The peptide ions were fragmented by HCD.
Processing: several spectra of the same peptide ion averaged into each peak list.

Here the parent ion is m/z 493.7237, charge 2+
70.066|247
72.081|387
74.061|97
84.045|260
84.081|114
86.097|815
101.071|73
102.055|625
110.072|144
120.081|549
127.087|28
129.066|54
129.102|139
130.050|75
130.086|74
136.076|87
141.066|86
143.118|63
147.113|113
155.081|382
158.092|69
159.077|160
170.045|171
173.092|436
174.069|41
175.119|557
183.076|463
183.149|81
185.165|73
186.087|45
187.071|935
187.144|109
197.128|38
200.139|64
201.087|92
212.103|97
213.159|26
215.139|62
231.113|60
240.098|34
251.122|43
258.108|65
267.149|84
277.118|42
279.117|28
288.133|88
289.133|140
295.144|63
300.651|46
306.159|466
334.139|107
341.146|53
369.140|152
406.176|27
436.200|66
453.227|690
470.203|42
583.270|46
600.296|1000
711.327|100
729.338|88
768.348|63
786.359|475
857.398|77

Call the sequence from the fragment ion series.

Given a precursor m/z of 493.7237 and a charge of 2+, the neutral mass equals 985.433 Da.

From the C-terminus, the y series, with water plus one proton (19.018) as its origin:
y1 175.119: +156.101 = R
y2 306.159: +131.040 = M
y3 453.227: +147.068 = F
y4 600.296: +147.069 = F
y5 729.338: +129.042 = E
y6 786.359: +57.021 = G
y7 857.398: +71.039 = A
Subtracting the last y ion from MH+: 129.04 = E

The b series is read from the N-terminus and starts from a proton (1.007):
b2 201.087: +200.080 = a gap, perhaps A + E, or C + P
b3 258.108: +57.021 = G

The assignment is EAGEFFMR, and calculation gives its mass as 985.433 Da.

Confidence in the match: 99%
Fragment assignments: 175.119 is y1; 306.159 is y2; 453.227 is y3; 600.296 is y4; 300.651 is y4++; 729.338 is y5; 786.359 is y6; 857.398 is y7; 201.087 is b2; 258.108 is b3; 158.092 is y1-NH3; 289.133 is y2-NH3; 436.200 is y3-NH3; 583.270 is y4-NH3; 711.327 is y5-H2O; 768.348 is y6-H2O; 183.076 is b2-H2O; 240.098 is b3-H2O; 369.140 is b4-H2O; 102.055 is a1; 173.092 is a2; 101.071 is internal AG-CO; 129.066 is internal AG; 159.077 is internal GE-CO; 187.071 is internal GE; 251.122 is internal FM-CO; 267.149 is internal FF-CO; 277.118 is internal EF; 279.117 is internal FM; 295.144 is internal FF; 334.139 is internal GEF; 84.045 is immonium E-H2O; 120.081 is immonium F